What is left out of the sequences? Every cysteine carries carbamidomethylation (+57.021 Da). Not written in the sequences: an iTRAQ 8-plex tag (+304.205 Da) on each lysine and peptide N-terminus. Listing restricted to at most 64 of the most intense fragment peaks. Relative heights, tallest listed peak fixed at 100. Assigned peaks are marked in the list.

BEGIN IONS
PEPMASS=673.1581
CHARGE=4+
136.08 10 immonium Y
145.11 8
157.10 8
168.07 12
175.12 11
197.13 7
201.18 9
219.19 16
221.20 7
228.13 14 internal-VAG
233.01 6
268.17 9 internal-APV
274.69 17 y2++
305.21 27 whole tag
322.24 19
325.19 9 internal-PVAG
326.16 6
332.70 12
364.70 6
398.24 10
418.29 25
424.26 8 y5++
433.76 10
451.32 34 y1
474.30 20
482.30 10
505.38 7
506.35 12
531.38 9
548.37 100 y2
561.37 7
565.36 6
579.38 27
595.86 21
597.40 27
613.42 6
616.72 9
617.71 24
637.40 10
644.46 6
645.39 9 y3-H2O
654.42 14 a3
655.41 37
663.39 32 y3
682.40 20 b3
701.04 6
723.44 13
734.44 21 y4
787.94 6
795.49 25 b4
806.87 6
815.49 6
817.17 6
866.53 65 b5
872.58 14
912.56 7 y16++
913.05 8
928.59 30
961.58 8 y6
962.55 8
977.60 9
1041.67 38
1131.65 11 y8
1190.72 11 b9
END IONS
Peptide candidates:
  YITLAPVAGVVGLGLNLADPK (prob. 99%)
Modifications: only the fixed ones
Calculated monoisotopic mass: 2688.6039 Da
Mass error: -0.2 ppm
Explained intensity: 45%
Bonds covered: 11 of 20
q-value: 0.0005
Protein: Acyl-CoA dehydrogenase/oxidase N-terminal domain-containing protein (PTTT1_LOCUS48436, A0A8J9SFM7)
Species: Phaeodactylum tricornutum
Neutral mass: 2688.603 Da
Stretches of unproven order: Y1-T3, P6-G9, V10-L13, G14-L15

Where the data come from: The sample analysed here came from Phaeodactylum tricornutum. Cleavage enzyme: trypsin. Spectra were acquired on LTQ Orbitrap Velos.